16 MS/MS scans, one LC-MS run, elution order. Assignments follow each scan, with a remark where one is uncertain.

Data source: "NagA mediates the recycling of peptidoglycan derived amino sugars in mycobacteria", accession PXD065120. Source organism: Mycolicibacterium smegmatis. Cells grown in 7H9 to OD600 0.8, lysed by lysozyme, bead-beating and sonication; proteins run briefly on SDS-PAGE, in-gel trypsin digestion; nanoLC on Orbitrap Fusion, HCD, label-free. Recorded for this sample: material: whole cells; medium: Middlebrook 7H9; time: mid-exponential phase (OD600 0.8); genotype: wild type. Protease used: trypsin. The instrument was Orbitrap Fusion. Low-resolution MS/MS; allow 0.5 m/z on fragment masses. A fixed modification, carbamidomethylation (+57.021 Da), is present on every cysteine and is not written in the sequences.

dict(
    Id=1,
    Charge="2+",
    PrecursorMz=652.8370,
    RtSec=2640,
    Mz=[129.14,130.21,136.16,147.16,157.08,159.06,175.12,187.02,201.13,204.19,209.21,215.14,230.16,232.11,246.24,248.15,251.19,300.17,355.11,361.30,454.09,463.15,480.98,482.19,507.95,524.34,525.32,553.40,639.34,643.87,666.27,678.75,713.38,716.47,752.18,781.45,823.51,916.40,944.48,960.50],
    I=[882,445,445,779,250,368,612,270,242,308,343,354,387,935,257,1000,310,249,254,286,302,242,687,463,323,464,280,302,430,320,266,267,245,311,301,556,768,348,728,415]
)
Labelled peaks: 147.16: y1; 248.15: y2; 361.30: y3; 524.34: y4; 639.34: y5; 823.51: y7; 960.50: y8; 480.98: y8^2+; 232.11: b2; 553.40: b5; 666.27: b6; 781.45: b7; 944.48: b8; 129.14: y1-18; 204.19: a2; 643.87: prec-18^2+; 136.16: immonium Y
Sequence: ACLHAIDYLTK
How sure: 99%
Competing matches: none
Modified residues: only the fixed ones
Calculated monoisotopic mass: 1303.6595 Da
Source protein: Formamidase (MSMEI_4264, I7FH52)
Taxon: Mycolicibacterium smegmatis
Precursor neutral mass: 1303.659 Da

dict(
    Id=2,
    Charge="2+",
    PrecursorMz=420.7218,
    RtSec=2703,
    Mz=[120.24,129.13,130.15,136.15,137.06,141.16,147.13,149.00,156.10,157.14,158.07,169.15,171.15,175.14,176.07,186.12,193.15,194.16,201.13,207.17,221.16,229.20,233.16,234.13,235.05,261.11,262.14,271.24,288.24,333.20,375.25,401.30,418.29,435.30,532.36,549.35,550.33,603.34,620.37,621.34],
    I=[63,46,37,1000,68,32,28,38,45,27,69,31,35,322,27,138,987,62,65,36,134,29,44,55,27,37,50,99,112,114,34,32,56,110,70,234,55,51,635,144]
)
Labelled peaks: 175.14: y1; 288.24: y2; 435.30: y3; 549.35: y4; 620.37: y5; 221.16: b2; 271.24: y2-17; 418.29: y3-17; 532.36: y4-17; 603.34: y5-17; 193.15: a2; 120.24: immonium F; 136.15: immonium Y; 550.33: y4 isotope; 621.34: y5 isotope
Sequence: GYANFLR
How sure: 99%
Competing matches: none
Modified residues: none
Calculated monoisotopic mass: 839.4290 Da
Source protein: Acyl-CoA dehydrogenase FadE19 (MSMEI_4598, I7GDZ5)
Taxon: Mycolicibacterium smegmatis
Precursor neutral mass: 839.429 Da

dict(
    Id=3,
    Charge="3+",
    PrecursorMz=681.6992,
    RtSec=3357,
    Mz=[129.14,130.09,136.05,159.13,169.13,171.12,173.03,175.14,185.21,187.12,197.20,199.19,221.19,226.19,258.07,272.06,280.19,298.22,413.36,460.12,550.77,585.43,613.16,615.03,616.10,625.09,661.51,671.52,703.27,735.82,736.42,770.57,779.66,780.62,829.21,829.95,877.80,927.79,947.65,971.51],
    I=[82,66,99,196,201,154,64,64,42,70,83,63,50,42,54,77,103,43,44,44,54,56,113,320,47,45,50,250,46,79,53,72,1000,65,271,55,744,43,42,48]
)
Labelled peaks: 175.14: y1; 460.12: y4; 703.27: y6; 550.77: y10^2+; 615.03: y12^2+; 671.52: y13^2+; 735.82: y14^2+; 779.66: y15^2+; 829.21: y16^2+; 877.80: y17^2+; 971.51: y19^2+; 613.16: y18-18^3+; 171.12: b2-18; 272.06: b3-18
Sequence: TSTPVSEIGALNIGSRPTSR
How sure: 99%
Competing matches: none
Modified residues: none
Calculated monoisotopic mass: 2042.0756 Da
Source protein: Phosphoenolpyruvate carboxylase (ppc, A0QWX4)
Taxon: Mycolicibacterium smegmatis
Precursor neutral mass: 2042.076 Da

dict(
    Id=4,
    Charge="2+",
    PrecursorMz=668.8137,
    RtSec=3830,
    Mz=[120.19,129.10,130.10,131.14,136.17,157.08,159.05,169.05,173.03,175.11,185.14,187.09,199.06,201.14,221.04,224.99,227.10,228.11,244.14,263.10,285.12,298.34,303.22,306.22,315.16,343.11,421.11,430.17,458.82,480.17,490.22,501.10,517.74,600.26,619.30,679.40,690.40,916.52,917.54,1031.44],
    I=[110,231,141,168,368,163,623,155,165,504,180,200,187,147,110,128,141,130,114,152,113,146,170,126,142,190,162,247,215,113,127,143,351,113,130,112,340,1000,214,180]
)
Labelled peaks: 175.11: y1; 490.22: y4; 619.30: y5; 690.40: y6; 916.52: y8; 458.82: y8^2+; 159.05: b2; 421.11: b4; 157.08: y1-18; 131.14: a2; 306.22: y2 or b3; 1031.44: y9 or b10; 120.19: immonium F; 917.54: y8 isotope
Sequence: TGFDPEAEAIMR
How sure: 99%
Competing matches: none
Modified residues: none
Calculated monoisotopic mass: 1335.6129 Da
Precursor neutral mass: 1335.613 Da

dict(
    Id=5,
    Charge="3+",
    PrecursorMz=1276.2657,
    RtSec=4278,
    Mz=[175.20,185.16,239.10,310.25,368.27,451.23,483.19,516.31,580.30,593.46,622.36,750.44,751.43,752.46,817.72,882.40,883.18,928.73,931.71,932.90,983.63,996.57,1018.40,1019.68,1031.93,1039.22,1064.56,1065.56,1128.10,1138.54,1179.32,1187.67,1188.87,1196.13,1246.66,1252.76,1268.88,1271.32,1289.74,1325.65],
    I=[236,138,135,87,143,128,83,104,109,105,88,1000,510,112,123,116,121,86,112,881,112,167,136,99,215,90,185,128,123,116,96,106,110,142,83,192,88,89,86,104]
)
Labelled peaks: 175.20: y1; 516.31: y4; 750.44: y6; 1064.56: y10; 983.63: y18^2+; 1187.67: y22^2+; 451.23: b4; 580.30: b5; 1138.54: b11; 931.71: b18^2+; 185.16: a2; 751.43: y6 isotope; 1065.56: y10 isotope
Sequence: VITHEDGTEGVLSDGDHVEVGDQLMEGAADPHEVLR
How sure: 90%
Competing matches: none
Modified residues: none
Calculated monoisotopic mass: 3825.7752 Da
Source protein: DNA-directed RNA polymerase subunit beta' (rpoC, A0QS66)
Taxon: Mycolicibacterium smegmatis
Precursor neutral mass: 3825.775 Da

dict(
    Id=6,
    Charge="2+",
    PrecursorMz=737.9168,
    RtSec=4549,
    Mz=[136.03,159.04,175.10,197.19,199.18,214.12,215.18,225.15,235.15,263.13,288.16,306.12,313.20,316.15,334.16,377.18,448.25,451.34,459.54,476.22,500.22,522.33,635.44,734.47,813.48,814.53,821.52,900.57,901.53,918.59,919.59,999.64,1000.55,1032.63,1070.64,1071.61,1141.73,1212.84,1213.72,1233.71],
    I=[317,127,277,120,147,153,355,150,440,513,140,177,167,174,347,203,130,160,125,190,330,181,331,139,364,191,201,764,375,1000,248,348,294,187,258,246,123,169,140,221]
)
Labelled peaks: 175.10: y1; 288.16: y2; 813.48: y7; 900.57: y8; 999.64: y9; 1070.64: y10; 1141.73: y11; 1212.84: y12; 263.13: b2; 334.16: b3; 476.22: b5; 316.15: b3-18; 235.15: a2; 306.12: a3; 377.18: a4; 448.25: a5; 500.22: y4 or y9^2+; 136.03: immonium Y; 814.53: y7 isotope; 901.53: y8 isotope; 1213.72: y12 isotope
Sequence: VYAAAVSPTDVLLR
How sure: 99%
Competing matches: none
Modified residues: none
Calculated monoisotopic mass: 1473.8191 Da
Precursor neutral mass: 1473.819 Da

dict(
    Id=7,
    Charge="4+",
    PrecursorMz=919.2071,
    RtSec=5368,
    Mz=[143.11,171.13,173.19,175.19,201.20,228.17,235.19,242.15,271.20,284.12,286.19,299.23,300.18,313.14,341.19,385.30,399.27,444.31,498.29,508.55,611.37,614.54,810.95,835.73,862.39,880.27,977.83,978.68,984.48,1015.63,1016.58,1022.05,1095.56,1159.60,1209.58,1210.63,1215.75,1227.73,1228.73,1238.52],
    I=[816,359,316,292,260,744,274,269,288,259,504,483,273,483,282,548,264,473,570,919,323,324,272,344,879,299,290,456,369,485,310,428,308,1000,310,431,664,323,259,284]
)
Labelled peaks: 284.12: y2; 341.19: y3; 498.29: y9^2+; 1209.58: y11; 1238.52: y23^2+; 171.13: b2; 228.17: b3; 299.23: b4; 143.11: a2; 271.20: a4; 880.27: y8 or y16^2+; 977.83: y18^2+ or y27-18^3+
Sequence: AVGALTVLDACQSAPHQPVDLHALDVDYAAFSGHK
How sure: 90%
Competing matches: none
Modified residues: only the fixed ones
Calculated monoisotopic mass: 3672.7995 Da
Source protein: Cysteine desulfurase (csd, I7FDC2)
Taxon: Mycolicibacterium smegmatis
Precursor neutral mass: 3672.799 Da

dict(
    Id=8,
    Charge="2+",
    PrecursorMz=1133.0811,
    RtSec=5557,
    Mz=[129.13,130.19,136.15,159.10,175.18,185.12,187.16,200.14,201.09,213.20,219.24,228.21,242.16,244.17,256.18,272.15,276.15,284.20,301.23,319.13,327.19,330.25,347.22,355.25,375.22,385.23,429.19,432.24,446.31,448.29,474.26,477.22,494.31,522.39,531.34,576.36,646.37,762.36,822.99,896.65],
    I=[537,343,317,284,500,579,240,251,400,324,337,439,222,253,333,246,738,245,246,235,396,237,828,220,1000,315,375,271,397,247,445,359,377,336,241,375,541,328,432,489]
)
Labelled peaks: 319.13: y3; 448.29: y4; 576.36: y5; 762.36: y6; 822.99: y15^2+; 896.65: y16^2+; 219.24: b2; 276.15: b3; 375.22: b4; 474.26: b5; 129.13: y1-18; 187.16: y2-17; 301.23: y3-18; 201.09: b2-18; 347.22: a4; 446.31: a5; 159.10: immonium W
Sequence: FAGVVFPGETLSANIWKEDGK
How sure: 90%
Competing matches: none
Modified residues: none
Calculated monoisotopic mass: 2264.1477 Da
Source protein: MaoC-like dehydratase (MSMEI_5782, I7FLM5)
Taxon: Mycolicibacterium smegmatis
Precursor neutral mass: 2264.148 Da

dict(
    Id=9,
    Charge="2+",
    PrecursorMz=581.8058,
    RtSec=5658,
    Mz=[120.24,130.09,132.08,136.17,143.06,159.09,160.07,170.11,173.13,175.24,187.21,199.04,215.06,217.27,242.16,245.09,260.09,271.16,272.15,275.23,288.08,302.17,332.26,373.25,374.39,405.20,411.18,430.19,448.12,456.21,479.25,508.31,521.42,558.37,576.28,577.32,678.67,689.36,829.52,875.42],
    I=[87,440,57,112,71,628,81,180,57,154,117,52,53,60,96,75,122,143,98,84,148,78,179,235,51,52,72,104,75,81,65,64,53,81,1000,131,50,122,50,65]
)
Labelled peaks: 275.23: y3; 332.26: y4; 479.25: y5; 576.28: y6; 689.36: y7; 875.42: y8; 288.08: b2; 130.09: y1-17; 456.21: b3-18; 260.09: a2; 120.24: immonium F; 577.32: y6 isotope
Sequence: WTWIPFGAGK
How sure: 99%
Competing matches: none
Modified residues: none
Calculated monoisotopic mass: 1161.5971 Da
Source protein: Cytochrome P450 51 (MSMEG_5863, A0R4K2)
Taxon: Mycolicibacterium smegmatis
Precursor neutral mass: 1161.597 Da

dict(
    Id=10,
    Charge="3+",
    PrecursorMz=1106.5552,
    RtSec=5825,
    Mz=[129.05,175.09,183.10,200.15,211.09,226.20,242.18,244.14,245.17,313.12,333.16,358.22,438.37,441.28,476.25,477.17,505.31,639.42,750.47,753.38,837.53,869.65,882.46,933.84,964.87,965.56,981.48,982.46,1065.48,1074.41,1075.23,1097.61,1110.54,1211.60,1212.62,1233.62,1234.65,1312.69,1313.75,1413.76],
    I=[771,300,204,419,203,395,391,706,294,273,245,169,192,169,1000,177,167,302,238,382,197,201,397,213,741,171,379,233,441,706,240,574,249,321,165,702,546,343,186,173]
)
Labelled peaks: 175.09: y1; 476.25: y4; 639.42: y5; 753.38: y6; 882.46: y7; 981.48: y8; 1110.54: y9; 1211.60: y10; 1413.76: y12; 837.53: y14^2+; 200.15: b2; 313.12: b3; 441.28: b4; 750.47: b7; 183.10: b2-17; 869.65: a8; 1312.69: b12 or y11; 477.17: y4 isotope; 982.46: y8 isotope; 1212.62: y10 isotope
Sequence: AQLKPLVFEGTQFGGALM[Oxidation]TTTEVENYPGFR
How sure: 99%
Competing matches: none
Modified residues: oxidation on M18
Calculated monoisotopic mass: 3316.6438 Da
Source protein: Thioredoxin reductase (trxB, I7FW12)
Taxon: Mycolicibacterium smegmatis
Precursor neutral mass: 3316.644 Da

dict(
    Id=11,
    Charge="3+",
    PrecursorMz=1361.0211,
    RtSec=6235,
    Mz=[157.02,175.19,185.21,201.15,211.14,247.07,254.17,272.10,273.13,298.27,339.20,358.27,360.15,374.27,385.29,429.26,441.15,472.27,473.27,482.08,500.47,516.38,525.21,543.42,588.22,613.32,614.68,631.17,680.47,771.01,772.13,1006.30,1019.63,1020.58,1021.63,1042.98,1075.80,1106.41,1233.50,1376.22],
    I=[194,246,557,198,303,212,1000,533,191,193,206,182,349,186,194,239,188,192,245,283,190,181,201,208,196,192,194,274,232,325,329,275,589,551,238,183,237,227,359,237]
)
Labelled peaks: 175.19: y1; 543.42: y5; 680.47: y6; 1019.63: y9; 1006.30: y19^2+; 1106.41: y21^2+; 185.21: b2; 272.10: b3; 385.29: b4; 516.38: b5; 254.17: b3-18; 613.32: b6-18
Sequence: LASLMDIDPIYVWTHDSIGLGEDGPTHQPIEHLAALR
How sure: 90%
Competing matches: none
Modified residues: none
Calculated monoisotopic mass: 4080.0415 Da
Source protein: Transketolase (tkt, A0QWY0)
Taxon: Mycolicibacterium smegmatis
Precursor neutral mass: 4080.041 Da

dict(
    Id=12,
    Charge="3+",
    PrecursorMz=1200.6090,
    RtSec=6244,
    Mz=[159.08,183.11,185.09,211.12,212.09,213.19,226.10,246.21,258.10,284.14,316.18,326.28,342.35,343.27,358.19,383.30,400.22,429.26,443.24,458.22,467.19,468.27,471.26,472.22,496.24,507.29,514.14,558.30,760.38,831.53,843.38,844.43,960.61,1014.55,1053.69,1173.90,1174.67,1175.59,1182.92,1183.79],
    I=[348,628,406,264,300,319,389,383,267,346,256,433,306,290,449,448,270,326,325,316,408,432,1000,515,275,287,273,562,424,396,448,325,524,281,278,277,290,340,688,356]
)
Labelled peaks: 246.21: y2; 471.26: y4; 558.30: y5; 760.38: y7; 831.53: y8; 960.61: y9; 1174.67: y11; 258.10: b2; 843.38: b7; 1053.69: b9; 468.27: b4-18; 159.08: immonium W
Sequence: WAEVHGYPLM[Oxidation]PIDGILVGTAAM[Oxidation]ATLEATTSPQVK
How sure: 90%
Competing matches: none
Modified residues: oxidation on M10 and oxidation on M22
Calculated monoisotopic mass: 3598.8051 Da
Source protein: Fatty acid synthase (MSMEI_4637, I7GCU8)
Taxon: Mycolicibacterium smegmatis
Precursor neutral mass: 3598.805 Da

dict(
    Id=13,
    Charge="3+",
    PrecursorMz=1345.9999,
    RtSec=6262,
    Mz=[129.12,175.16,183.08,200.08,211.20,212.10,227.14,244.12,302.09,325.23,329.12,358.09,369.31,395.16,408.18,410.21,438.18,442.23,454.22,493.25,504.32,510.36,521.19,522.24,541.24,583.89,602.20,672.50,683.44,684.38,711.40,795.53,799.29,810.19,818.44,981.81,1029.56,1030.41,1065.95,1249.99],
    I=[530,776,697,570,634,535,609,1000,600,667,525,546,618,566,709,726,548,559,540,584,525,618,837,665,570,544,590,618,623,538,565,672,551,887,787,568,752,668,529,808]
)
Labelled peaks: 454.22: y4; 672.50: y6; 408.18: b4; 521.19: b5; 583.89: b11^2+; 129.12: y1-18
Sequence: NVGHLMTNDAIVDADGNEIPEGIQDALFTSLIAM[Oxidation]HGLK
How sure: 55%
Competing matches: none of these - 45%
Precursor neutral mass: 4034.978 Da

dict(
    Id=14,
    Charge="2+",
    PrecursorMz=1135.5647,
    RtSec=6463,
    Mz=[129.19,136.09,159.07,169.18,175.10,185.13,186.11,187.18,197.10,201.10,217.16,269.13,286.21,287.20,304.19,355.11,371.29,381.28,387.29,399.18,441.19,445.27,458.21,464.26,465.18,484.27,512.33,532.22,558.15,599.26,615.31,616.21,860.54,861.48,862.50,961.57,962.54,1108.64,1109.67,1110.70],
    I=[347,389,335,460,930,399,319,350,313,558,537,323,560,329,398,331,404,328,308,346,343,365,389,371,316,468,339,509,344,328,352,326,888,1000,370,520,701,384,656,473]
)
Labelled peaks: 175.10: y1; 464.26: y4; 860.54: y8; 961.57: y9; 1108.64: y10; 217.16: b2; 304.19: b3; 532.22: b5; 615.31: b6-18
Sequence: TDSLDTSLDTLFTPLSVGTMR
How sure: 90%
Competing matches: none
Modified residues: none
Calculated monoisotopic mass: 2269.1148 Da
Source protein: Oxidoreductase (MSMEG_3137, A0QX14)
Taxon: Mycolicibacterium smegmatis
Precursor neutral mass: 2269.115 Da

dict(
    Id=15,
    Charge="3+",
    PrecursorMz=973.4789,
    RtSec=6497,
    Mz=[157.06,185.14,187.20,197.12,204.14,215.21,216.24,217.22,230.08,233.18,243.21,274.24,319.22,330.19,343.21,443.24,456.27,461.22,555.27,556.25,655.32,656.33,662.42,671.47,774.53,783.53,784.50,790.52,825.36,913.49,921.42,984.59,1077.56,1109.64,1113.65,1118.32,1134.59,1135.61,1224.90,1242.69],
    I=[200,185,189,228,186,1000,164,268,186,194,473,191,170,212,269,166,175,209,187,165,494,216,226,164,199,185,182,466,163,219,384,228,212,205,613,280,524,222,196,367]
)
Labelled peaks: 655.32: y5; 825.36: y7; 1109.64: y9; 1118.32: y18^2+; 1224.90: y20^2+; 243.21: b2; 215.21: a2; 443.24: a4; 656.33: y5 isotope
Sequence: EIIDNVTDMAHFFYIHFGLPTYFK
How sure: 90%
Competing matches: none
Modified residues: none
Calculated monoisotopic mass: 2917.4149 Da
Source protein: 3-ketosteroid-9-alpha-monooxygenase, oxygenase component (kshA, A0R4R3)
Taxon: Mycolicibacterium smegmatis
Precursor neutral mass: 2917.415 Da

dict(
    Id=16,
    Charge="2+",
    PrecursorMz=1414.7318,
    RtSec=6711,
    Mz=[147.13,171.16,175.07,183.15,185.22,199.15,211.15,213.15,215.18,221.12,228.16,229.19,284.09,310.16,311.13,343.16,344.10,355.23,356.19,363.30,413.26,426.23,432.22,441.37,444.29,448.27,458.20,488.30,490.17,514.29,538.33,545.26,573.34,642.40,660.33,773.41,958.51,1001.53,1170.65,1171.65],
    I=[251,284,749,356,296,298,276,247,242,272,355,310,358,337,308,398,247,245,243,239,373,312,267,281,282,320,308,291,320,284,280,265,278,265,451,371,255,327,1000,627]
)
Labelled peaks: 175.07: y1; 488.30: y4; 958.51: y8; 1170.65: y10; 363.30: b4; 1001.53: b10; 458.20: b5-18; 573.34: b6-18; 660.33: b7-18; 773.41: b8-18; 221.12: a2; 448.27: a5; 1171.65: y10 isotope
Sequence: TFGGLDSIPLVLDTNDPDEIVETLVR
How sure: 60%
Competing matches: none of these - 40%
Precursor neutral mass: 2827.449 Da